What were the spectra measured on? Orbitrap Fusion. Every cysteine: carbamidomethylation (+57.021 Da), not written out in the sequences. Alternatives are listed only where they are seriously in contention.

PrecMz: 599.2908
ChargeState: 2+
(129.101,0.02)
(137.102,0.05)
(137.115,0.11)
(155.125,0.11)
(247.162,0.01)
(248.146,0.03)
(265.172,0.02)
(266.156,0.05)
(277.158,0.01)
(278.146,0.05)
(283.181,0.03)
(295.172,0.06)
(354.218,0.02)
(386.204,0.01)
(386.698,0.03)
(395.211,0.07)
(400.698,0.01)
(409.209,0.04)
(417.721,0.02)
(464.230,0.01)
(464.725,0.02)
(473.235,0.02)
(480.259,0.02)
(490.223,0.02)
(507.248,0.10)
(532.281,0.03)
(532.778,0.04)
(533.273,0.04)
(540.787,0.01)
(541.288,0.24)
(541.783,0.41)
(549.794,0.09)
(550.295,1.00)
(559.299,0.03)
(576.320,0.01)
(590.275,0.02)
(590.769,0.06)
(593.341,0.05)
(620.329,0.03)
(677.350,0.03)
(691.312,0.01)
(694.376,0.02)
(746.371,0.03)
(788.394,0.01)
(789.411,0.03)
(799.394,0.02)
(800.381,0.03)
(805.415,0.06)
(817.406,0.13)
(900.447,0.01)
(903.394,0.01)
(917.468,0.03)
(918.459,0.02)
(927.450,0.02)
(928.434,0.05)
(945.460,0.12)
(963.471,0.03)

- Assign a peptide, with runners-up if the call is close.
  QR[Label:13C(6)15N(4)]PDLGS[Phospho]AQK[Label:13C(6)15N(2)]
Estimated probability: 99%

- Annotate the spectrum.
  - y1-H2O, 137.115
- y1, 155.125
- y2-H2O, 265.172
- y2-NH3, 266.156
- b2-H2O, 277.158
- b2-NH3, 278.146
- y2, 283.181
- b2, 295.172
- y3, 354.218
- b8-H3PO4^2, 409.209
- b9-H3PO4^2, 473.235
- y5-H3PO4, 480.259
- b4-NH3, 490.223
- b4, 507.248
- parent-H3PO4^2, 550.295
- parent-H2O^2, 590.275
- parent-NH3^2, 590.769
- y6-H3PO4, 593.341
- b5, 620.329
- b6, 677.350
- y6, 691.312
- b7-H3PO4, 746.371
- y8-H3PO4, 805.415
- b8-H3PO4, 817.406
- y8, 903.394
- b9-H3PO4, 945.460

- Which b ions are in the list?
  b2, b4, b5 and b6.